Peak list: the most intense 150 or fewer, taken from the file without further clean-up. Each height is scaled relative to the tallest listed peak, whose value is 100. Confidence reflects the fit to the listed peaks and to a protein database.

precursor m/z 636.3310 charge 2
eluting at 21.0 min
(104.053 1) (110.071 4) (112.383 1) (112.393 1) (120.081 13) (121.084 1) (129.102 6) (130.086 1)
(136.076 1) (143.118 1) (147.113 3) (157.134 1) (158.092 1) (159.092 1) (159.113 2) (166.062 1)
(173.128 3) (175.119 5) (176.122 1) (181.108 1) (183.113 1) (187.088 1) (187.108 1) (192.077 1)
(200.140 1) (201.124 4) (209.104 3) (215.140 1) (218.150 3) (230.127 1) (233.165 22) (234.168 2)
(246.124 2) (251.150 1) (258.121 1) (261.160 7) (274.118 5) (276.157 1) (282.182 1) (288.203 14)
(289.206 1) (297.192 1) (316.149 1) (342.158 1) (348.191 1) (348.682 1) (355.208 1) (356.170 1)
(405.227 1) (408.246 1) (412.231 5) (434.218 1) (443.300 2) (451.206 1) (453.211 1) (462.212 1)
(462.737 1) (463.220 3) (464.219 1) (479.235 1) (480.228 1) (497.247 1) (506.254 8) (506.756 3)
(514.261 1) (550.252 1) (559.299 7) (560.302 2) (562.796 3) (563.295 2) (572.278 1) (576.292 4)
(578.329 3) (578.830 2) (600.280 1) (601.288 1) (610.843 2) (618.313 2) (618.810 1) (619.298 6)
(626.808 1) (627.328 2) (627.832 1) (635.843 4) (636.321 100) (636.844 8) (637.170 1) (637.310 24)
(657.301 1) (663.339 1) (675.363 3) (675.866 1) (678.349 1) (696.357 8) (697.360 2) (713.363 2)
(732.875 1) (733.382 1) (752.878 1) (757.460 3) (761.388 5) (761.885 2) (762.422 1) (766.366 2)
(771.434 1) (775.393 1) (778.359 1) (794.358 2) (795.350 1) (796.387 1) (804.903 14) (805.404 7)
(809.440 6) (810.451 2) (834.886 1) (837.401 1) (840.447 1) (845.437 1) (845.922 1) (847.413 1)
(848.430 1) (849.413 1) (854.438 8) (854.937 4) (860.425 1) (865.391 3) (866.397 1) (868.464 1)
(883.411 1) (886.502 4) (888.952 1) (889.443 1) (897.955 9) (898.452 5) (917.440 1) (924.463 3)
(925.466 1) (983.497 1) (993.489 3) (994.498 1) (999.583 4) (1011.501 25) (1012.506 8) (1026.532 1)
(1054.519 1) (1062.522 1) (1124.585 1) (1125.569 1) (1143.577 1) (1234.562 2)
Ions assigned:
147.113,y1
218.150,y2
355.208,y3
412.231,y4
559.299,y5
696.357,y6
348.682,y6²⁺
809.440,y7
405.227,y7²⁺
924.463,y8
462.737,y8²⁺
1011.501,y9
506.254,y9²⁺
1124.585,y10
562.796,y10²⁺
261.160,b2
348.191,b3
463.220,b4
713.363,b6
860.425,b7
1054.519,b9
129.102,y1-H2O
130.086,y1-NH3
200.140,y2-H2O
201.124,y2-NH3
993.489,y9-H2O
497.247,y9-H2O²⁺
233.165,a2
627.328,p-H2O²⁺
181.108,int(HA-CO)
209.104,int(HA)
251.150,int(IH)
316.149,int(ISD)
342.158,int(HFG)
453.211,int(SDIH)
110.071,immonium H
120.081,immonium F
121.084,immonium F M+1
234.168,a2 M+1
464.219,b4 M+1
506.756,y9²⁺ M+1
560.302,y5 M+1
563.295,y10²⁺ M+1
627.832,p-H2O²⁺ M+1
697.360,y6 M+1
925.466,y8 M+1
994.498,y9-H2O M+1
1012.506,y9 M+1
Proposed peptides:
1. FISDIHFGHAK (0.99)
Modifications: none | Formula: C60H86N16O15 | Monoisotopic mass: 1270.6459 Da | Precursor mass error: +1.3 ppm | Intensity explained: 35% | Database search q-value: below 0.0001 | Organism: Akkermansia muciniphila | Observed mass: 1270.647 Da

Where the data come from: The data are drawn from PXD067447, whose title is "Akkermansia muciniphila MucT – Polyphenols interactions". Organism: Akkermansia muciniphila ATCC BAA-835. Conditions of this sample: strain: MucT (ATCC BAA-835); material: cells; medium: basal medium; treatment: vehicle control; time: 12 h. Peptides were generated by digestion with trypsin. Instrument = Orbitrap Exploris 480; fragmentation = HCD.